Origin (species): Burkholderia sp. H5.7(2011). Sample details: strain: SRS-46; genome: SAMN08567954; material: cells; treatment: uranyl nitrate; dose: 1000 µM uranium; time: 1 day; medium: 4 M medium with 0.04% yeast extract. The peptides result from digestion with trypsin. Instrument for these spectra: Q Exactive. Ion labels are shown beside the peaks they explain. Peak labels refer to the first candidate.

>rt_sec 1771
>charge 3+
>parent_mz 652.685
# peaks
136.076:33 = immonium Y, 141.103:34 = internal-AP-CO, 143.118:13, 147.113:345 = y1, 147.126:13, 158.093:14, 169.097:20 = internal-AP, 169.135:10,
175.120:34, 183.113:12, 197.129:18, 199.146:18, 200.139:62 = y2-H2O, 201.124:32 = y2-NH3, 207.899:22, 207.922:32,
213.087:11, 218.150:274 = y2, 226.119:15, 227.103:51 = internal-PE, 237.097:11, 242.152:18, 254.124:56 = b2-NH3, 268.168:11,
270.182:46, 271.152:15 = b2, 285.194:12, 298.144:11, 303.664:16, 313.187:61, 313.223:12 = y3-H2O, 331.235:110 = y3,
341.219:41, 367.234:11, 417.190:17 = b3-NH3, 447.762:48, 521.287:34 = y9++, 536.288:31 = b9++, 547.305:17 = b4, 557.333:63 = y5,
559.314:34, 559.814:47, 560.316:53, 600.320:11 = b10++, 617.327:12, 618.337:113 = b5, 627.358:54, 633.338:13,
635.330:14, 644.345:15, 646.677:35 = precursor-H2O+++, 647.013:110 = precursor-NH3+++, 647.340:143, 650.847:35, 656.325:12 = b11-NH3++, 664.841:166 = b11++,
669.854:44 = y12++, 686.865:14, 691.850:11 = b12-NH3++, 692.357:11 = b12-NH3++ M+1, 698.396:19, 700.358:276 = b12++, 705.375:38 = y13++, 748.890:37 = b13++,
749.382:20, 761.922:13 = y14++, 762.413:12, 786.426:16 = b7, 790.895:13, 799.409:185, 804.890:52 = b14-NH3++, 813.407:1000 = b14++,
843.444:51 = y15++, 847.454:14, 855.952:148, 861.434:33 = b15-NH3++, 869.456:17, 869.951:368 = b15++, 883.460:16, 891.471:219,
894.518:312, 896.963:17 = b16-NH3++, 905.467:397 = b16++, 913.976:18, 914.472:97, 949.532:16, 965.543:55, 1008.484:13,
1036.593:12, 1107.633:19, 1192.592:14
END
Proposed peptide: NRYLAPAERQEAPELAK, confident, 99%
Formula: C85H138N26O27; Calculated mass: 1955.0225 Da; Explained intensity: 65%; From protein: Pantothenate synthetase (panC, A0AB73G270); Position in protein: 185-201; Measured neutral mass: 1955.033 Da; Order taken from the database: N1-R2, P6-A7
Probable second peptide in the scan: VVAAAPVAPAGVQR, 2+, precursor 653.39. Ions: y1 175.120, b2 199.146, b3 270.182, b4 341.219, y6 627.358, y7 698.396, y9 894.518, y11 1036.593, y12 1107.633